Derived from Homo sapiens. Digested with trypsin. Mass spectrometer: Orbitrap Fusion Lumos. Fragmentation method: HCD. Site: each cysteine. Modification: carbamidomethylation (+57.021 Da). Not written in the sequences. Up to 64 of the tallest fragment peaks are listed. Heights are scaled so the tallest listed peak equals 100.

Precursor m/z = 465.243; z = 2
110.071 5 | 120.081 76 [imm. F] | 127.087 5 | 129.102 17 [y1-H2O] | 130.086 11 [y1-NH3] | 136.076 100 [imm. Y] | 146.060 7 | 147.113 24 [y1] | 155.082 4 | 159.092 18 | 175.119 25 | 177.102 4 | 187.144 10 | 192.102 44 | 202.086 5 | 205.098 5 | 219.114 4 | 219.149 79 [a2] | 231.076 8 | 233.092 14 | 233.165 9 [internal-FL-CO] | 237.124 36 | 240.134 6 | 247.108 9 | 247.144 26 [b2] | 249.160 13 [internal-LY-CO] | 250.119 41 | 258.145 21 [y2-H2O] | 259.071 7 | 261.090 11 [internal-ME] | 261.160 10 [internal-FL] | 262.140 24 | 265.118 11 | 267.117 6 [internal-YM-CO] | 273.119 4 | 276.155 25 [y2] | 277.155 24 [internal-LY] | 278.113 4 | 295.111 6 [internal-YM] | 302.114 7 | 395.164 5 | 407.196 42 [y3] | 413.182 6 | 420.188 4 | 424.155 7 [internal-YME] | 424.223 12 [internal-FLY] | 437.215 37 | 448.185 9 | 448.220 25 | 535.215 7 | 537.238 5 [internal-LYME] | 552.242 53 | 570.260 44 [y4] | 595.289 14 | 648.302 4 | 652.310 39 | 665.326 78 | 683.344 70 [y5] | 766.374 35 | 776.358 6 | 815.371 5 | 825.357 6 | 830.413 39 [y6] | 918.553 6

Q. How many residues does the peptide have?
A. 7 residues long.

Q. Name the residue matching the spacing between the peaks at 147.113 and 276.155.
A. Observed 129.042, residue mass 129.043, matched to glutamate (E).

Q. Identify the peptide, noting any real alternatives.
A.
1. VFLYMEK (confident)

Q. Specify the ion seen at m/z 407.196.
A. m/z 407.196 is labelled y3, which refers to the last 3 residues (MEK), charge 1+.

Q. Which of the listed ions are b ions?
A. b2.

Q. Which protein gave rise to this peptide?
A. Prolargin (PRELP, P51888), residues 153 to 159.

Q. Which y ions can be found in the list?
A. y1, y2, y3, y4, y5 and y6.